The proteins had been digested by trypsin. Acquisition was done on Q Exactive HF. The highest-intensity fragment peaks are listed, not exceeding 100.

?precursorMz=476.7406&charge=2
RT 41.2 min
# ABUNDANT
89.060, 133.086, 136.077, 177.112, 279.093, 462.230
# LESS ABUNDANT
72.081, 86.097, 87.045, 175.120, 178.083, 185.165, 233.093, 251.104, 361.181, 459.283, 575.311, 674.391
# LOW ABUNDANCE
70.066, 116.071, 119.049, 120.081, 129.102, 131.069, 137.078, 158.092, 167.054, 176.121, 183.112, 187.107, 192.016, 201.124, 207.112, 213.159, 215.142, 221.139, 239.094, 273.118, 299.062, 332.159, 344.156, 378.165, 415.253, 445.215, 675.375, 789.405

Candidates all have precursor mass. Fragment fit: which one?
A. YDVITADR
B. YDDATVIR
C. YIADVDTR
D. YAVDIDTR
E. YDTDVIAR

Choice A, YDVITADR. How many b and y ions does each candidate match? 8 for A, 4 for B, 2 for C, 2 for D and 4 for E.

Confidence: firm, 99%
What each peak is: y1 175.120; y3 361.181; y4 462.230; y5 575.311; y6 674.391; y7 789.405; b2 279.093; b3 378.165; y1-17 158.092; y2-17 273.118; y3-17 344.156; a2 251.104; int. VI-28 185.165; int. VI 213.159; Imm-V 72.081; Imm-L/I 86.097; Imm-Y 136.077